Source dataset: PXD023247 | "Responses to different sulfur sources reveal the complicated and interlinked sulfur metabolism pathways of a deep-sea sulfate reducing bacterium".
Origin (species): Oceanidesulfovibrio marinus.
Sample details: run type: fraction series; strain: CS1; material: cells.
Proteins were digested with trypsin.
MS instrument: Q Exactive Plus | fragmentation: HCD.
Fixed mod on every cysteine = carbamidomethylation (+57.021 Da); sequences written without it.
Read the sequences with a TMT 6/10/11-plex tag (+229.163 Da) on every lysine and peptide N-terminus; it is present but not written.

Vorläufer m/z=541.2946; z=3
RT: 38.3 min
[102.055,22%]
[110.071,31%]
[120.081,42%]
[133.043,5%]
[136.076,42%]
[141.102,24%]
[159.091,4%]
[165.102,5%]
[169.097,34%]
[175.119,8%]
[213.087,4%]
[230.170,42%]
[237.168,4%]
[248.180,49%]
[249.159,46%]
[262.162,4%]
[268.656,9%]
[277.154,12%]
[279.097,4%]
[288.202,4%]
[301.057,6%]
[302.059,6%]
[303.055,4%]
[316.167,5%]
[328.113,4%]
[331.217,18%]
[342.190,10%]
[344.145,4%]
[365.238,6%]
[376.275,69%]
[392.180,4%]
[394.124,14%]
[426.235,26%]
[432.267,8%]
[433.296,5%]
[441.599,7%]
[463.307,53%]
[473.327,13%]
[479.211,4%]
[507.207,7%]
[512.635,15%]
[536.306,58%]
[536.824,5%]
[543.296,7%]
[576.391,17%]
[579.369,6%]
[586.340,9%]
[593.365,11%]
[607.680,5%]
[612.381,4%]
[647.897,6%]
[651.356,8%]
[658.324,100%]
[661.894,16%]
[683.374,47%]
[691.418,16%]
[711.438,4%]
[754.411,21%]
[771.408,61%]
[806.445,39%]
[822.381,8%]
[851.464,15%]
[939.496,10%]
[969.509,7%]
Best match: TPDDLPAFCK
Estimated confidence: firm
Chemical formula: C67[13C]8H118N14[15N]2O21S; Theoretical neutral mass: 1620.8587 Da; Precursor error: +2.0 ppm; Share of listed intensity explained: 53%; Organism: Oceanidesulfovibrio marinus; Stretches of unproven order: P2-D3
Annotated peaks: immonium F at 120.081, immonium C(cam) at 133.043, int PA-CO at 141.102, int PA at 169.097, int PD at 213.087, whole tag at 230.170, y2 2+ at 268.656, int PAF at 316.167, int PDD at 328.113, b1 at 331.217, y3 2+ at 342.190, int DDL at 344.145, y1 at 376.275, y5 2+ at 426.235, y2 at 536.306, b3 at 543.296, b4 at 658.324, y3 at 683.374, y4 at 754.411, b5 at 771.408, y5 at 851.464, b7 at 939.496